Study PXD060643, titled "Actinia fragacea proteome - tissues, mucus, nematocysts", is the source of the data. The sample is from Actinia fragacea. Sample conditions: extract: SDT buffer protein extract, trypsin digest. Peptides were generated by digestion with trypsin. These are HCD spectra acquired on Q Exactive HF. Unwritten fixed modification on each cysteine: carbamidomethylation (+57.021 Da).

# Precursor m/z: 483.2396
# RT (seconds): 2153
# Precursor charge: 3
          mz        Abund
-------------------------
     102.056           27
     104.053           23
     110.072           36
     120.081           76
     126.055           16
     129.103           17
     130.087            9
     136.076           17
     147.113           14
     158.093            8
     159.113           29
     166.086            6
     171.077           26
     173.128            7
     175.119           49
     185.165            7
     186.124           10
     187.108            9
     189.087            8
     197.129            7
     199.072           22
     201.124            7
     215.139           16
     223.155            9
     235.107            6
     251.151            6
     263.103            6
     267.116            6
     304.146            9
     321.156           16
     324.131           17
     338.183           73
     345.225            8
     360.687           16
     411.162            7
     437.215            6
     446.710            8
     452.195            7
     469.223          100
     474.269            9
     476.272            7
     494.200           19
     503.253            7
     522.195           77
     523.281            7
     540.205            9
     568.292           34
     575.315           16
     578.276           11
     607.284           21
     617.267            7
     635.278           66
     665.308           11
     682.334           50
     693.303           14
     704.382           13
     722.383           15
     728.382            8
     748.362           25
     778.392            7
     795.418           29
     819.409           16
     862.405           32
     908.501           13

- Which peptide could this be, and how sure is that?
  ESGEHIINVMYR
Certainty: 99%

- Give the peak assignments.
  102.06 (a1); 104.05 (Imm-M); 110.07 (Imm-H); 136.08 (Imm-Y); 158.09 (y1-NH3); 175.12 (y1); 189.09 (a2); 199.07 (b2-H2O); 223.16 (int. HI-CO); 251.15 (int. HI); 321.16 (y2-NH3); 324.13 (int. GEH); 338.18 (y2); 411.16 (int. SGEH); 437.22 (int. GEHI); 452.20 (y3-NH3); 469.22 (y3); 522.20 (b5-H2O); 523.28 (y8(2+)); 540.21 (b5); 568.29 (y4); 635.28 (b6-H2O); 665.31 (y5-NH3); 682.33 (y5); 748.36 (b7-H2O); 778.39 (y6-NH3); 795.42 (y6); 862.41 (b8-H2O); 908.50 (y7)

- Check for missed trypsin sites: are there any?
  It has none.

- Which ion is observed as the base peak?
  m/z 469.223 corresponds to y3, i.e. the last 3 residues (MYR), charge 1+.

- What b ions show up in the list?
  b5.

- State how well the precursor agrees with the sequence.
  Calc. m/z 483.2381, error +3.1 ppm.